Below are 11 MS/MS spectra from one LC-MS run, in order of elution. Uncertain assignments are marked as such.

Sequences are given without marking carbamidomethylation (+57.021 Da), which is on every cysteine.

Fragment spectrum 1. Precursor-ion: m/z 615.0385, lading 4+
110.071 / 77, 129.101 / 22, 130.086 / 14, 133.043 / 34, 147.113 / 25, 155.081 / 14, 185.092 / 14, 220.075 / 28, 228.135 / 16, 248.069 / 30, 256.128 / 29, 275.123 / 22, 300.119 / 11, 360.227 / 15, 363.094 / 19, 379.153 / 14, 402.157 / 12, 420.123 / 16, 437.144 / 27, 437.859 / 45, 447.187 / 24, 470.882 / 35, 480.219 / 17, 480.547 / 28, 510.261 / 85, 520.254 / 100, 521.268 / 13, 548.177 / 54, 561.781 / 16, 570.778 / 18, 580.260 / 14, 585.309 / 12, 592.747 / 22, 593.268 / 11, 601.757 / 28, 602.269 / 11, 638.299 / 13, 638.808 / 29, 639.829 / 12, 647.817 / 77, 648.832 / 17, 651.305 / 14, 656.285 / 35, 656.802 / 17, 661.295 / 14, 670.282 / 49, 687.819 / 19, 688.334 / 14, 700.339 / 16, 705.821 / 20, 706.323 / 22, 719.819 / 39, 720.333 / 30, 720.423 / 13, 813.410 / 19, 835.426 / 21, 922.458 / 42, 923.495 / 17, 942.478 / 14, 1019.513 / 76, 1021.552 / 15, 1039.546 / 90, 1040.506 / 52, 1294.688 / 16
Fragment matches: y1 +K = 147.113, y3 +NV = 360.227, y7 = 835.426, y8 +S = 922.458, y9 +P = 1019.513, y9^2 = 510.261, b2 +HH = 275.123, b9^2 = 601.757, b10^2 +H = 670.282, b10^3 = 447.187, b11^2 +V = 719.819, b11^3 = 480.219, y1-H2O = 129.101, y1-NH3 = 130.086, y12-NH3^2 = 688.334, b9-H2O^2 = 592.747, int PSD = 300.119, imm(H) = 110.071
Likeliest peptide: HHEQEM[Oxidation]EKHHVPSDFNVNVK [90%]
Modified residues: oxidation on M6; Error: -1.7 ppm; Intensity explained: 34%; Source protein: Keratin, type I cytoskeletal 23 (KRT23, Q9C075)

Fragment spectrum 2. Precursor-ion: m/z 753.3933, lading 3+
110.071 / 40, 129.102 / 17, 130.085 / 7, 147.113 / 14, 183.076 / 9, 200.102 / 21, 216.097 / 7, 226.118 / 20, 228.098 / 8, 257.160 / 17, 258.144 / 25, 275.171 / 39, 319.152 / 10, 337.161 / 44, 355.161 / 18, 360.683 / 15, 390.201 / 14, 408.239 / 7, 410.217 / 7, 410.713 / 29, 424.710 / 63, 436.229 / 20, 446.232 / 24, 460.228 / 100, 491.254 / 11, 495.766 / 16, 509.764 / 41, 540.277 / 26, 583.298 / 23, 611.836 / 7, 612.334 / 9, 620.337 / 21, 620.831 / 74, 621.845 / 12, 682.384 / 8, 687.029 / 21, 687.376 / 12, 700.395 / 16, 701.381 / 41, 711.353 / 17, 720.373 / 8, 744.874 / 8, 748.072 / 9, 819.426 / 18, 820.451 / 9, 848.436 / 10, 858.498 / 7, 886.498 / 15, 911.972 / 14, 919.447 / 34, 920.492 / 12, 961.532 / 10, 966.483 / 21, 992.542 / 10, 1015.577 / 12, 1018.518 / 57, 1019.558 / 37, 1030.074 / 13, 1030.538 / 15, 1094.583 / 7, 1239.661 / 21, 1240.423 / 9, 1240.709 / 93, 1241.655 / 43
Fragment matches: y1 +K = 147.113, y2 +Q = 275.171, y3 +N[Deamidated] = 390.201, y6 +PIT = 701.381, y8 +GK = 886.498, y11^2 +PQE = 620.831, y16^2 = 911.972, y18^3 +HV = 687.029, b2 +AQ = 200.102, b3 +H = 337.161, b4 +V = 436.229, b5 +F = 583.298, b6 +Q = 711.353, b7^2 +H = 424.710, b8 +A = 919.447, b8^2 = 460.228, b9 +V = 1018.518, b9^2 = 509.764, y1-H2O = 129.102, y1-NH3 = 130.085, y2-H2O = 257.160, y2-NH3 = 258.144, b2-NH3 = 183.076, b3-H2O = 319.152, int PQ = 226.118, int PQE = 355.161, int PQEGK = 540.277, imm(H) = 110.071
Likeliest peptide: AQHVFQHAVPQEGKPITN[Deamidated]QK [99%]
Modified residues: deamidation on N18; Error: -1.0 ppm; Intensity explained: 59%; Source protein: Bleomycin hydrolase (BLMH, Q13867)

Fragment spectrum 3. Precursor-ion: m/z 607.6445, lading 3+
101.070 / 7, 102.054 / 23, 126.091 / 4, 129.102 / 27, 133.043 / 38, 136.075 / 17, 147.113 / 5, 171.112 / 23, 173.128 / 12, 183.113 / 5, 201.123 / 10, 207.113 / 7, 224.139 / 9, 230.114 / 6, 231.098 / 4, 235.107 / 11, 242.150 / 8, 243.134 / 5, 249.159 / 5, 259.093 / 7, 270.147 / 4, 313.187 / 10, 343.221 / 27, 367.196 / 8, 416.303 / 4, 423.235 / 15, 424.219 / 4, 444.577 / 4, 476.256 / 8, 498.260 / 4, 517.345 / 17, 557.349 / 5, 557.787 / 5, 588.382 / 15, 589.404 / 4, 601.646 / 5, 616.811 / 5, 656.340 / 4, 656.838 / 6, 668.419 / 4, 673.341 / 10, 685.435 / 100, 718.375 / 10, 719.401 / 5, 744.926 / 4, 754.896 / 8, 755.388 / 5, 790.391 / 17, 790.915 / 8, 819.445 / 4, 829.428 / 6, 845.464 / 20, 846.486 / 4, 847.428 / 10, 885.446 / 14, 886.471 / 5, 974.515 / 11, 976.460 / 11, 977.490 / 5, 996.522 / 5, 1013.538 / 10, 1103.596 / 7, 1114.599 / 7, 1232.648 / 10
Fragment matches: y1 +K = 147.113, y3 +LR = 416.303, y4 +T = 517.345, y5 +A = 588.382, y6 +P = 685.435, y6^2 = 343.221, y7 +C = 845.464, y7^2 = 423.235, y8 +E = 974.515, y11^2 +LEE = 673.341, y13^2 +AY = 790.391, b2 +[Acetyl]-AK = 242.150, b3 +A = 313.187, b4 +Y = 476.256, b6 +LE = 718.375, b7 +E = 847.428, b7^2 = 424.219, b8 +E = 976.460, y1-H2O = 129.102, b2-H2O = 224.139, b4-NH3^2 = 230.114, prec-H2O^3 = 601.646, int AY-CO = 207.113, int EE-CO = 231.098, int AY = 235.107, int LE = 243.134, int EE = 259.093, int PAT = 270.147, imm(E) = 102.054, imm(C(cam)) = 133.043, imm(Y) = 136.075
Likeliest peptide: [Acetyl]-AKAYLEEECPATLRK [99%]
Modified residues: acetylation on the N-terminus; Error: -1.2 ppm; Intensity explained: 67%; Source protein: Zinc-alpha-2-glycoprotein (AZGP1, P25311)

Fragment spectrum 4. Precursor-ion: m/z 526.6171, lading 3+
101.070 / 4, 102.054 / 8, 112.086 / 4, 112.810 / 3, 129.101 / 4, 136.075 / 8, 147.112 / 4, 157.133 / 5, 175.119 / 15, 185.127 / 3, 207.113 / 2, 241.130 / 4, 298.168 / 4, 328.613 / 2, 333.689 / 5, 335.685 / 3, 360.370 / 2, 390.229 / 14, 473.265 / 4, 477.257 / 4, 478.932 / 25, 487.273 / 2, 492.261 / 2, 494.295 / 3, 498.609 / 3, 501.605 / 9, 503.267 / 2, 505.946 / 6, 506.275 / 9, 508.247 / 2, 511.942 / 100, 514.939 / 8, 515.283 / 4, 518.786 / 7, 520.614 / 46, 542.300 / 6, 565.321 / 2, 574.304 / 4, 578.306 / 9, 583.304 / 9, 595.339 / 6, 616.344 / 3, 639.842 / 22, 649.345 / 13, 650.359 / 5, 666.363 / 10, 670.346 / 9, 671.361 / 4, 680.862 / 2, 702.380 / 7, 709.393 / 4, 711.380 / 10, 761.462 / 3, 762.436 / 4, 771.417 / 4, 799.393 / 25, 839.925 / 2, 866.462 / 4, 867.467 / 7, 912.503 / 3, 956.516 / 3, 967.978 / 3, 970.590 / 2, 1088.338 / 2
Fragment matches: y1 +R = 175.119, y4 +TYR = 595.339, y4^2 = 298.168, y5 +A = 666.363, y5^2 = 333.689, y6^2 +I = 390.229, y8^2 +QE = 518.786, y9^2 +E = 583.304, y10^2 +L = 639.842, y11^3 +R = 478.932, b4 = 542.300, b5 +Q = 670.346, b5^2 = 335.685, b6 +E = 799.393, b8^2 +IA = 492.261, b11^2 +TYR = 702.380, y3-NH3 = 477.257, y4-NH3 = 578.306, y5-NH3 = 649.345, y6-NH3 = 762.436, y9-H2O^2 = 574.304, y11-NH3^2 = 709.393, prec-H2O^3 = 520.614, int IA-CO = 157.133, int IA = 185.127, imm(Q) = 101.070, imm(E) = 102.054, imm(R-NH3) = 112.086, imm(Y) = 136.075
Likeliest peptide: [Acetyl]-TRLEQEIATYRR [99%]
Modified residues: acetylation on the N-terminus; Error: -1.7 ppm; Intensity explained: 55%

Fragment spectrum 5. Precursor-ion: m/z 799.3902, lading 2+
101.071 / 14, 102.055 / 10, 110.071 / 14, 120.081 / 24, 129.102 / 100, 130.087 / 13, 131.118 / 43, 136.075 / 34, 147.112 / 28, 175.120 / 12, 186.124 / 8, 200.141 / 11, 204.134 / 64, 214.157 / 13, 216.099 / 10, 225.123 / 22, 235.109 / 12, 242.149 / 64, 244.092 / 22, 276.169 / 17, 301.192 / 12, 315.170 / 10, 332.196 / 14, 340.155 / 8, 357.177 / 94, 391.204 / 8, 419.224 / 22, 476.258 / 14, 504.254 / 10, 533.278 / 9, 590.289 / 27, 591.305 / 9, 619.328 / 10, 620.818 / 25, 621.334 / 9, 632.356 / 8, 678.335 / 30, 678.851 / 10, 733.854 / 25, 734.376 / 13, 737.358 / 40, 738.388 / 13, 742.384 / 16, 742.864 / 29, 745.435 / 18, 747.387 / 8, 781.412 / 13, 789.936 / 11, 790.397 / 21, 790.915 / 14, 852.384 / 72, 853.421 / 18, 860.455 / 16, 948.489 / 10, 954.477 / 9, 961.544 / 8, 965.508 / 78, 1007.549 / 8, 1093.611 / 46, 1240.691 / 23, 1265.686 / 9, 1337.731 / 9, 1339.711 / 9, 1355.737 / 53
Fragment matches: y1 +K = 147.112, y2 +G = 204.134, y3 +Q = 332.196, y4 +S = 419.224, y6 +GN = 590.289, y7 +F = 737.358, y8 +D = 852.384, y11^2 +FKL = 620.818, y12^2 +D = 678.335, b2 +LQ = 242.149, b3 +D = 357.177, b4 +F = 504.254, b6 +KL = 745.435, b7 +D = 860.455, y1-H2O = 129.102, y1-NH3 = 130.087, y2-H2O = 186.124, y3-NH3 = 315.170, y13-NH3^2 = 733.854, b2-NH3 = 225.123, b3-NH3 = 340.155, a2 = 214.157, prec-NH3^2 = 790.397, int SQ = 216.099, int QD = 244.092, int FK = 276.169, imm(Q) = 101.071, imm(F) = 120.081
Likeliest peptide: LQDFKLDFGNSQGK selected as M+1 [90%]
Modified residues: none; Intensity explained: 57%; Source protein: Gamma-glutamylcyclotransferase (GGCT, O75223)

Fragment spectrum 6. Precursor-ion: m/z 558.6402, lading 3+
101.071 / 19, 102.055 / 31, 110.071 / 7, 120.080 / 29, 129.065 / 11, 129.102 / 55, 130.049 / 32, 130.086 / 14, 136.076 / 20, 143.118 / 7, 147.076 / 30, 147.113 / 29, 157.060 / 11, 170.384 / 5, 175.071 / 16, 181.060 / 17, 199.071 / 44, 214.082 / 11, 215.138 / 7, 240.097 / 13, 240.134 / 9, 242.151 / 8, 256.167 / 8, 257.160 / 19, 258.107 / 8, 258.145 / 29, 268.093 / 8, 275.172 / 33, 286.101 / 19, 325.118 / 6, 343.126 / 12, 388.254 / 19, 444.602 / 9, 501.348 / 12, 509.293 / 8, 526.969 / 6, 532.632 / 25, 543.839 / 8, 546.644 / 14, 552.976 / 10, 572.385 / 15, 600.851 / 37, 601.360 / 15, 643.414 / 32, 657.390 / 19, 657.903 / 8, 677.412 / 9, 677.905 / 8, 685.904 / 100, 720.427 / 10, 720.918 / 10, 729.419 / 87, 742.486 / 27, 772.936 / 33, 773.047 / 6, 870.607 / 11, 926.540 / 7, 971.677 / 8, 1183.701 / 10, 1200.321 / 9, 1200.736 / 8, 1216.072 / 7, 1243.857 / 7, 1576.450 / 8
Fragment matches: y1 +K = 147.113, y2 +Q = 275.172, y3 +I = 388.254, y4 +L = 501.348, y5 +A = 572.385, y6 +A = 643.414, y7 +V = 742.486, y10^2 +SEK = 543.839, y11^2 +N = 600.851, y12^2 +L = 657.390, y13^2 +G = 685.904, y14^2 +S = 729.419, y15^2 +S = 772.936, b1 +[Acetyl]-S = 130.049, y1-H2O = 129.102, y1-NH3 = 130.086, y2-H2O = 257.160, y2-NH3 = 258.145, y14-H2O^2 = 720.427, y14-NH3^2 = 720.918, b2-H2O = 199.071, b3-H2O = 286.101, b4-H2O = 343.126, a1 = 102.055, int SS-CO = 147.076, int SS-H2O = 157.060, int SS = 175.071, int IQ = 242.151, int AAL = 256.167, imm(Q) = 101.071
Likeliest peptide: [Acetyl]-SSSGLNSEKVAALIQK [99%]
Modified residues: acetylation on the N-terminus; Error: -0.5 ppm; Intensity explained: 70%; Source protein: Bleomycin hydrolase (BLMH, Q13867)

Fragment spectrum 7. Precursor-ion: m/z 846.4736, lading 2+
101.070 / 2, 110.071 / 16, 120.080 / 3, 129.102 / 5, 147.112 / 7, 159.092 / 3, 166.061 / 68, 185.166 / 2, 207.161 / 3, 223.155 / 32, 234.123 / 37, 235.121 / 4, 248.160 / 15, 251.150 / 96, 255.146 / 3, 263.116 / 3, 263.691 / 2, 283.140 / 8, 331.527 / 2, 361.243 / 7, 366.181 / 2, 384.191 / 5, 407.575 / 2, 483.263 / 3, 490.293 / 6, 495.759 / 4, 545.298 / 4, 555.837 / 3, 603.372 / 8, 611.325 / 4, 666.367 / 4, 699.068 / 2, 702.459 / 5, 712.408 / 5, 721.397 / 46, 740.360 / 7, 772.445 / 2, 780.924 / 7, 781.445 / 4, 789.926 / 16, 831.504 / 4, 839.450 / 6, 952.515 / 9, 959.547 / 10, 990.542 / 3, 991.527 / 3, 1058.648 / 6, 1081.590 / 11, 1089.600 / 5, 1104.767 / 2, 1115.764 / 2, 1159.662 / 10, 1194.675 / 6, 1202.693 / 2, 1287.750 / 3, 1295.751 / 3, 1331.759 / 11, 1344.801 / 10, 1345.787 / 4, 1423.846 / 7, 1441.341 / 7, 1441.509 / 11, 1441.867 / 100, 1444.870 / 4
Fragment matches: y1 +K = 147.112, y2 +T = 248.160, y3 +L = 361.243, y4 +E = 490.293, y5 +L = 603.372, y8 +QEV = 959.547, y10 +TV = 1159.662, y13^2 +PGQ = 721.397, y14^2 +H = 789.926, b2 +IH = 251.150, b9^2 = 495.759, b10^2 +V = 545.298, y1-H2O = 129.102, y14-H2O^2 = 780.924, a2 = 223.155, int HP = 235.121, int PGQ = 283.140, int PGQT = 384.191, imm(Q) = 101.070, imm(H) = 110.071
Likeliest peptide: IHPGQTVQEVLELTK [99%]
Modified residues: none; Error: +4.3 ppm; Intensity explained: 44%; Source protein: N-fatty-acyl-amino acid synthase/hydrolase PM20D1 (PM20D1, Q6GTS8)

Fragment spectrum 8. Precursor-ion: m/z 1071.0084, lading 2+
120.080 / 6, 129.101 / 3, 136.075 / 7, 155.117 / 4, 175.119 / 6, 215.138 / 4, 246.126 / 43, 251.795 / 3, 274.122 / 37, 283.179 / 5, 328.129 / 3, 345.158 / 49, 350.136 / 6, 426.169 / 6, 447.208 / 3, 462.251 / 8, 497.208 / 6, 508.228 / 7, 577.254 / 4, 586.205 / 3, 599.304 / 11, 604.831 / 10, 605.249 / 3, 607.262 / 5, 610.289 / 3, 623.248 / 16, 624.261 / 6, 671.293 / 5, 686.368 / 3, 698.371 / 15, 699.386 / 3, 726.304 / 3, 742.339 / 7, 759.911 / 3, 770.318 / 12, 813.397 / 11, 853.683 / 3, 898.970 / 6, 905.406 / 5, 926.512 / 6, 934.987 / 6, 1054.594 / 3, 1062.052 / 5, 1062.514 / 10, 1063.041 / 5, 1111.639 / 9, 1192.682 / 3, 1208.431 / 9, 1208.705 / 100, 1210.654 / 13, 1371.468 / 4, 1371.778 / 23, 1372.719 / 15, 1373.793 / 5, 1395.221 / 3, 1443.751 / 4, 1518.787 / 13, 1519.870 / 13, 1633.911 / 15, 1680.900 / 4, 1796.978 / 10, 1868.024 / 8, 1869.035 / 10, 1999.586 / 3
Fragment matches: y1 +R = 175.119, y3 +WT = 462.251, y4 +H = 599.304, y5 +V = 698.371, y6 +D = 813.397, y8 +KI = 1054.594, y10^2 +PG = 604.831, y11^2 +Y = 686.368, y12 +F = 1518.787, y12^2 = 759.911, b2 +CL = 274.122, b3 +A = 345.158, b4 +Y = 508.228, b5 +D = 623.248, b6 +F = 770.318, b5-H2O = 605.249, a2 = 246.126, prec-NH3^2 = 1062.514, int PGK = 283.179, int AYD = 350.136, int YDF = 426.169, imm(F) = 120.080, imm(Y) = 136.075
Likeliest peptide: CLAYDFYPGKIDVHWTR [99%]
Modified residues: only the fixed ones; Error: -8.3 ppm; Intensity explained: 45%; Source protein: Zinc-alpha-2-glycoprotein (AZGP1, P25311)

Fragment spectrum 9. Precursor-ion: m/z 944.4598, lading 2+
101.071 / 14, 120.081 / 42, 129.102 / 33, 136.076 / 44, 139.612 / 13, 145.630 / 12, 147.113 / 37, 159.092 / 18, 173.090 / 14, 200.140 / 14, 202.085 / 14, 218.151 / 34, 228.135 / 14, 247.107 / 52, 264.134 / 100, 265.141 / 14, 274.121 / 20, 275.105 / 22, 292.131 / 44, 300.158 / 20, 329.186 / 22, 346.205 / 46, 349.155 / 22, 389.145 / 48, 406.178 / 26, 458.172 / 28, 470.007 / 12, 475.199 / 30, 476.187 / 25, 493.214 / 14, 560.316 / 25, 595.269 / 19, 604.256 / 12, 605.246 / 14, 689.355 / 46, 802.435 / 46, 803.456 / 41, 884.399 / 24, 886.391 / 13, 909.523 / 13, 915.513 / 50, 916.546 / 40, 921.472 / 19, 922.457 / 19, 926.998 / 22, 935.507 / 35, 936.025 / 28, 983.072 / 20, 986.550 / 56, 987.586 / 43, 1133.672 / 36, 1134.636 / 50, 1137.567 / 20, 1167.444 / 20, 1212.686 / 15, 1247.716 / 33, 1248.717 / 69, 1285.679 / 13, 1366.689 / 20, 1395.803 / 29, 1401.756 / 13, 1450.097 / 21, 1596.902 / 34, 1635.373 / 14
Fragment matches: y1 +K = 147.113, y2 +A = 218.151, y3 +Q = 346.205, y6 +EDV = 689.355, y7 +L = 802.435, y8 +L = 915.513, y9 +A = 986.550, b2 +QY = 292.131, b3 +N = 406.178, b4 +S = 493.214, y1-H2O = 129.102, y2-H2O = 200.140, y3-NH3 = 329.186, b2-H2O = 274.121, b2-NH3 = 275.105, b3-NH3 = 389.145, b4-H2O = 475.199, a1 = 101.071, a2 = 264.134, int NS = 202.085, int VQ = 228.135, int NSF = 349.155, imm(F) = 120.081, imm(Y) = 136.076
Likeliest peptide: QYNSFN[Deamidated]FALLEDVQAK [90%]; or QYNSFNFALLEDVQAK selected as M+1 [5%]
Modified residues: deamidation on N6; Error: +0.0 ppm; Intensity explained: 46%; Source protein: Serpin B4 (SERPINB4, P48594)

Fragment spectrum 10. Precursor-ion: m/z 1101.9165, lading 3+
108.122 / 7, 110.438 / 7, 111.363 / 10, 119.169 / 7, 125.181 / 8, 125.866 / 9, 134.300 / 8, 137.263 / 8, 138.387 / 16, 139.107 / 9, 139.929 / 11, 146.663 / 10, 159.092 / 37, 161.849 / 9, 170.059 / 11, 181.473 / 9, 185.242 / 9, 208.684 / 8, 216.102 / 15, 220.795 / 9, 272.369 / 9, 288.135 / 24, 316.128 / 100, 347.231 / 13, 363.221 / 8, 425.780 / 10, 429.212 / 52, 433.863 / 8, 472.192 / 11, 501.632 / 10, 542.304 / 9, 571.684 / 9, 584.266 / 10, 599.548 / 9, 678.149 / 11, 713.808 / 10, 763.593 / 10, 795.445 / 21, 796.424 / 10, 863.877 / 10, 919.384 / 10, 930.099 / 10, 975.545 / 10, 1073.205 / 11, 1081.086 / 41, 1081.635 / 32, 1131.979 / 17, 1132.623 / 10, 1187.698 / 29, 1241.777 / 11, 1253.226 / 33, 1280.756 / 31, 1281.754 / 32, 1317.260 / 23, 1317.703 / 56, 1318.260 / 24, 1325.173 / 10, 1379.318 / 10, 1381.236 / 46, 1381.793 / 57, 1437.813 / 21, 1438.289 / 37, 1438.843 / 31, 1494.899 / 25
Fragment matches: y3 +SLK = 347.231, y19^2 = 1081.086, y24^2 = 1381.236, b2 +WE = 316.128, b3 +L = 429.212, b4 +L = 542.304, a2 = 288.135, imm(W) = 159.092
Likeliest peptide: WELLQQMNVGTRPINLEPIFQGYIDSLK selected as M+1 [60%]

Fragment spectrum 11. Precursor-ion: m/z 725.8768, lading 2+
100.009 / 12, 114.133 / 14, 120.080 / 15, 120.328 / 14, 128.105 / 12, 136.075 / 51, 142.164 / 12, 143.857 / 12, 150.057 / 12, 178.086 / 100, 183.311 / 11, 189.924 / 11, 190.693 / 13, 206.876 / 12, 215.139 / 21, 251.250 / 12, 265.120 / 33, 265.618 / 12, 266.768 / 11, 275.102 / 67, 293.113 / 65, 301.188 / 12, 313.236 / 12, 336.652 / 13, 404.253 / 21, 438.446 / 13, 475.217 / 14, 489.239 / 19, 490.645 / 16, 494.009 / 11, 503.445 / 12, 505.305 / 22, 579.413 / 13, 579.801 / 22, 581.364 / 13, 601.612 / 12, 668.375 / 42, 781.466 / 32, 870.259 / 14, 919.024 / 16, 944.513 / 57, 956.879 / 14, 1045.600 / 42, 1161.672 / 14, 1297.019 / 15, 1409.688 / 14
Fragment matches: y4 = 404.253, y5 +T = 505.305, y6 +Y = 668.375, y8 +YI = 944.513, b2 +[Acetyl]-YS = 293.113, b2-H2O = 275.102, b4-H2O = 489.239, a1 = 178.086, a2 = 265.120, int LT = 215.139, imm(Y) = 136.075
Likeliest peptide: [Acetyl]-YSLTYIYTGLSK [90%]
Modified residues: acetylation on the N-terminus; Error: -0.1 ppm; Intensity explained: 50%; Source protein: Zinc-alpha-2-glycoprotein (AZGP1, P25311)

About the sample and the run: In terms of species, the sample is from Homo sapiens. Proteolysis was carried out with trypsin. These are HCD spectra.